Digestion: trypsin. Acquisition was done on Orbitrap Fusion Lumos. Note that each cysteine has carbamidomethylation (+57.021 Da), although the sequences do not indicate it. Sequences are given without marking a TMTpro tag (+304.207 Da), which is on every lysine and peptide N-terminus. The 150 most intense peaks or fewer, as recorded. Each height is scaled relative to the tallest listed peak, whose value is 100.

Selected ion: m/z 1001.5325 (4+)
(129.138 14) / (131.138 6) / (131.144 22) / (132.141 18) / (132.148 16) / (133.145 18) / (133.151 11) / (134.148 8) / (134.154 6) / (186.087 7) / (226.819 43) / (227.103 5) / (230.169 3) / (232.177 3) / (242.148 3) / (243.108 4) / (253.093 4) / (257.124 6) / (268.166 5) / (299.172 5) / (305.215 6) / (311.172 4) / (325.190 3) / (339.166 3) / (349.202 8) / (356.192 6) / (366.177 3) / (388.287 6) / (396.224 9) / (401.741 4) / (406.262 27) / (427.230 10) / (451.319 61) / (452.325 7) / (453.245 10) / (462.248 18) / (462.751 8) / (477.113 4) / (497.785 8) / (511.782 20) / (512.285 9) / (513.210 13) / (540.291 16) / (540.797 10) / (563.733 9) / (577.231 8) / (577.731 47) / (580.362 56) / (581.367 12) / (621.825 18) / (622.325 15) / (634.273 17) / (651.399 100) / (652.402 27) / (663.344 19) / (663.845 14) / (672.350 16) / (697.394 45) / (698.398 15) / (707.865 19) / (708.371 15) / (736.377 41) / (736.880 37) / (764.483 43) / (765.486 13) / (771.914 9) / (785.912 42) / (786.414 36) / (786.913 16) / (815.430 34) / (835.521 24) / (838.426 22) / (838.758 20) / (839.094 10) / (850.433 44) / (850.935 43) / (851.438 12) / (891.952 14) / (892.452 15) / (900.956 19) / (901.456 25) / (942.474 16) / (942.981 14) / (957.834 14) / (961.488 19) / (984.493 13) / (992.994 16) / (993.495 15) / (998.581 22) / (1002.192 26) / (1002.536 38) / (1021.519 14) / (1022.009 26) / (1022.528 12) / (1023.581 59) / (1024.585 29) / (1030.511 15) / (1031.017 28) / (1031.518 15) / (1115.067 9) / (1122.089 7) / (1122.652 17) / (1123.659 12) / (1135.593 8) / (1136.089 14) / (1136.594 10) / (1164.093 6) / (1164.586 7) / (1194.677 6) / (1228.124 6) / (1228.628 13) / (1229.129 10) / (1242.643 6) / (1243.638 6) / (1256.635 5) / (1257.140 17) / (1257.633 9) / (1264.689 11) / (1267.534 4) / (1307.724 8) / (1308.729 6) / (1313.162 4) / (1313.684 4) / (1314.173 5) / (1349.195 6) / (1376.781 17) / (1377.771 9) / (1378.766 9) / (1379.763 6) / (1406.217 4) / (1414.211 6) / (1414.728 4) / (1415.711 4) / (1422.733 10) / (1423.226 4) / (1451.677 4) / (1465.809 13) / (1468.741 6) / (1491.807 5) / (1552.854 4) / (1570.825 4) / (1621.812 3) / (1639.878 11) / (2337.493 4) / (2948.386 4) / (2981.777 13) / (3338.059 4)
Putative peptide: TPGHPEVGYTAGVETTTGPLGQGIANAVGMAIAEK
Match probability: 0.99
Explained intensity: 70%
Cleavages seen: 26 of 34
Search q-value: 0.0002
Annotation: [(129.138, "reporter ion"), (131.138, "reporter ion"), (131.144, "reporter ion"), (132.141, "reporter ion"), (132.148, "reporter ion"), (133.145, "reporter ion"), (133.151, "reporter ion"), (134.148, "reporter ion"), (134.154, "reporter ion"), (186.087, "int(GQ)"), (227.103, "int(PE)"), (242.148, "int(GIA)"), (243.108, "int(GQG)"), (257.124, "int(ANA)"), (268.166, "int(GPL)"), (299.172, "int(LGQ)"), (305.215, "intact tag"), (349.202, "b4 2+"), (356.192, "int(LGQG)"), (396.224, "int(PLGQ)"), (406.262, "b1"), (451.319, "y1"), (452.325, "y1 13C"), (453.245, "b6-H2O 2+"), (462.248, "b6 2+"), (462.751, "b6 2+ 13C"), (511.782, "b7 2+"), (512.285, "b7 2+ 13C"), (540.291, "b8 2+"), (540.797, "b8 2+ 13C"), (580.362, "y2"), (581.367, "y2 13C"), (621.825, "b9 2+"), (622.325, "b9 2+ 13C"), (651.399, "y3"), (652.402, "y3 13C"), (663.344, "b10-H2O 2+"), (663.845, "b10-H2O 2+ 13C"), (672.350, "b10 2+"), (697.394, "b4"), (698.398, "b4 13C"), (707.865, "b11 2+"), (708.371, "b11 2+ 13C"), (736.377, "b12 2+"), (736.880, "b12 2+ 13C"), (764.483, "y4"), (765.486, "y4 13C"), (785.912, "b13 2+"), (786.414, "b13 2+ 13C"), (786.913, "b13 2+ 13C2"), (835.521, "y5"), (850.433, "b14 2+"), (850.935, "b14 2+ 13C"), (851.438, "b14 2+ 13C2"), (891.952, "b15-H2O 2+"), (892.452, "b15-H2O 2+ 13C"), (900.956, "b15 2+"), (901.456, "b15 2+ 13C"), (942.474, "b16-H2O 2+"), (942.981, "b16-H2O 2+ 13C"), (992.994, "b17-H2O 2+"), (993.495, "b17-H2O 2+ 13C"), (1021.519, "b18-H2O 2+"), (1023.581, "y7"), (1024.585, "y7 13C"), (1030.511, "b18 2+"), (1031.017, "b18 2+ 13C"), (1031.518, "b18 2+ 13C2"), (1122.652, "y8"), (1123.659, "y8 13C"), (1135.593, "b20 2+"), (1136.089, "b20 2+ 13C"), (1136.594, "b20 2+ 13C2"), (1164.093, "b21 2+"), (1164.586, "b21 2+ 13C"), (1228.124, "b22 2+"), (1228.628, "b22 2+ 13C"), (1229.129, "b22 2+ 13C2"), (1242.643, "b9"), (1243.638, "b9 13C"), (1256.635, "b23 2+"), (1307.724, "y10"), (1308.729, "y10 13C"), (1378.766, "y11"), (1379.763, "y11 13C"), (1570.825, "b13")]